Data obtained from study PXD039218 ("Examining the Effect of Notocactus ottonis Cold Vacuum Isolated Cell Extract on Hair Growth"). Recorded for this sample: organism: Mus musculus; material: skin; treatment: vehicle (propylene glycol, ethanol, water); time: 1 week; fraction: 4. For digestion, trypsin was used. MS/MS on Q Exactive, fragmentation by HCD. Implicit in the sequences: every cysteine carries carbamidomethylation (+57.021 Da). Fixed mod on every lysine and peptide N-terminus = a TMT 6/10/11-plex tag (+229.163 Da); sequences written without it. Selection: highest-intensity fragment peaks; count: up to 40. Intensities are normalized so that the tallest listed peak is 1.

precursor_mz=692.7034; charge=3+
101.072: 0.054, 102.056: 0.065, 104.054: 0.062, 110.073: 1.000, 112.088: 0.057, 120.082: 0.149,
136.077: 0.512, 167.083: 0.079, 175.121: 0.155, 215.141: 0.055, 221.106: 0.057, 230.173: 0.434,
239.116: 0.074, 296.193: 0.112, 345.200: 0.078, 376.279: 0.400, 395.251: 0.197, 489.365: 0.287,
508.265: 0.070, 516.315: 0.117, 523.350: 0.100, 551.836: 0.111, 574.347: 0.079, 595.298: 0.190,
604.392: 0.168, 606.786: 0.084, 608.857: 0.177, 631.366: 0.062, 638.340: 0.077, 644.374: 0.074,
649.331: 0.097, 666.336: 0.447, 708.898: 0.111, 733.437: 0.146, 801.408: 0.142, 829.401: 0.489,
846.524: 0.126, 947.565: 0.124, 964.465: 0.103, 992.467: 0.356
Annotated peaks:
| m/z | ion |
|---|---|
| 376.279 | y1 |
| 489.365 | y2 |
| 604.392 | y3 |
| 733.437 | y4 |
| 846.524 | y5 |
| 947.565 | y6 |
| 345.200 | b1 |
| 508.265 | b2 |
| 595.298 | b3 |
| 666.336 | b4 |
| 829.401 | b5 |
| 992.467 | b6 |
| 606.786 | b8-H2O 2+ |
| 638.340 | a4 |
| 801.408 | a5 |
| 964.465 | a6 |
| 215.141 | internal-TI |
| 221.106 | internal-HT-H2O |
| 239.116 | internal-HT |
| 102.056 | immonium E |
| 110.073 | immonium H |
| 136.077 | immonium Y |
| 230.173 | cleaved tag |
Top hit: DYSAYYHTIEDLK
How sure: very strong
PTMs: only the fixed ones
Molecular formula: C90[13C]8H144N18[15N]2O29
Mass error: +12.8 ppm
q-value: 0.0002
Order taken from the database: none